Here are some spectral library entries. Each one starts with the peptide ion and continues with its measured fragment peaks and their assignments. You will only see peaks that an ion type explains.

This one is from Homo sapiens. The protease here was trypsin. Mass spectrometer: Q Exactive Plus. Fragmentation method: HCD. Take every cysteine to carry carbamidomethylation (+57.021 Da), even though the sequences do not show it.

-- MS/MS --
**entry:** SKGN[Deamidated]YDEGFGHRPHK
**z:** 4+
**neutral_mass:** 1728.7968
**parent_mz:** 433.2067
#	Peak m/z	Abundance	assignment
1	120.08	33	imm. F
2	129.10	100	y1-H2O
3	130.09	22	y1-NH3
4	136.08	85	imm. Y
5	147.11	33	y1
6	198.12	7	b2-H2O
7	216.13	19	b2
8	366.21	37	y6 2+
9	381.22	15	y3
10	388.18	41	b4
11	439.74	16	y7 2+
12	468.25	67	y8 2+
13	523.77	37	y9-H2O 2+
14	532.77	44	y9 2+
15	551.25	18	b5
16	581.28	14	y10-H2O 2+
17	590.29	47	y10 2+
18	666.28	18	b6
19	731.40	15	y6
Estimated probability: 0.95